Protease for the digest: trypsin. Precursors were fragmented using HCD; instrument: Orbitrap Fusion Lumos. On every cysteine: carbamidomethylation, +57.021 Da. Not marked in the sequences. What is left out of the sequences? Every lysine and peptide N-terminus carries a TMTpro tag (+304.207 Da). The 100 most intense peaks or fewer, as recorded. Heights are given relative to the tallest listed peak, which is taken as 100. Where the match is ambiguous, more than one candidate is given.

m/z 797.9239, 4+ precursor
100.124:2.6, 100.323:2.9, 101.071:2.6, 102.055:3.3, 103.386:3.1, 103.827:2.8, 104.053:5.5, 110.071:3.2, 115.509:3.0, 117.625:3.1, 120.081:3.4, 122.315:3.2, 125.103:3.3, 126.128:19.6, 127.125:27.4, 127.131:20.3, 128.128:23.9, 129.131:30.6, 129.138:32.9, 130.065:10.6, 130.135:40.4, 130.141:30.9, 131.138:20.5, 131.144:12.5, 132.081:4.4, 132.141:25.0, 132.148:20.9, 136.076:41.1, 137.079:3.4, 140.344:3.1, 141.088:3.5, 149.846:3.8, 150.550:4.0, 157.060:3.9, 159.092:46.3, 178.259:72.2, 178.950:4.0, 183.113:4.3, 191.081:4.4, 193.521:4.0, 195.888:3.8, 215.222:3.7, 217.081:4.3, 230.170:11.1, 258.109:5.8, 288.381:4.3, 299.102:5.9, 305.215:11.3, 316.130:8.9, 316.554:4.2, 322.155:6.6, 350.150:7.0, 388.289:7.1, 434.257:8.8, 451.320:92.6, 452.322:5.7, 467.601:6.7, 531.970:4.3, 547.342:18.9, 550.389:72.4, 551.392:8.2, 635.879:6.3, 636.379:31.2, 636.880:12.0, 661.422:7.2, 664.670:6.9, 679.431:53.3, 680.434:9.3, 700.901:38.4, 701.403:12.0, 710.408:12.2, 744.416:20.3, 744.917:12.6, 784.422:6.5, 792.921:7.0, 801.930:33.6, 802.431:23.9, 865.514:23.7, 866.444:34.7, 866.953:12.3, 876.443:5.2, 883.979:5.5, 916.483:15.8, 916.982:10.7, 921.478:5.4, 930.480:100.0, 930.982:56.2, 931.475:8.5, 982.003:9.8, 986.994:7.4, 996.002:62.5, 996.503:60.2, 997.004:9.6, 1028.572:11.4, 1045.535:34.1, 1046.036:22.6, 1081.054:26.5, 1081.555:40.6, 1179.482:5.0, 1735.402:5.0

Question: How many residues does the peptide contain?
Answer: 18 residues in total.

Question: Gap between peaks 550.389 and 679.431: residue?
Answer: Here the gap is 129.042, a match for glutamate (E) with its residue mass of 129.043.

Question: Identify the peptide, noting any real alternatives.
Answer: ELYEKESDEQMVAYWEVK - 0.99

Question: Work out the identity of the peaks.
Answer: 101.071 = immonium Q, 102.055 = immonium E, 104.053 = immonium M, 126.128 = reporter, 127.125 = reporter, 127.131 = reporter, 128.128 = reporter, 129.131 = reporter, 129.138 = reporter, 130.135 = reporter, 130.141 = reporter, 131.138 = reporter, 131.144 = reporter, 132.141 = reporter, 132.148 = reporter, 136.076 = immonium Y, 137.079 = immonium Y 13C, 159.092 = immonium W, 217.081 = int. ES, 258.109 = int. EQ, 305.215 = intact tag, 316.130 = int. WE, 322.155 = int. YW-CO, 350.150 = int. YW, 434.257 = b1, 451.320 = y1, 452.322 = y1 13C, 547.342 = b2, 550.389 = y2, 551.392 = y2 13C, 636.379 = b5++, 636.880 = b5++ 13C, 661.422 = y3-H2O, 679.431 = y3, 680.434 = y3 13C, 700.901 = b6++, 701.403 = b6++ 13C, 710.408 = b3, 744.416 = b7++, 744.917 = b7++ 13C, 792.921 = b8-H2O++, 801.930 = b8++, 802.431 = b8++ 13C, 865.514 = y4, 866.444 = b9++, 921.478 = b10-H2O++, 930.480 = b10++, 930.982 = b10++ 13C, 931.475 = b10++ 13C2, 986.994 = b11-H2O++, 996.002 = b11++, 996.503 = b11++ 13C, 997.004 = b11++ 13C2, 1028.572 = y5, 1045.535 = b12++, 1046.036 = b12++ 13C, 1081.054 = b13++, 1081.555 = b13++ 13C

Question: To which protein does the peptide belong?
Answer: Phosphatidylcholine transfer protein (Pctp, P53808), residues 87 to 104.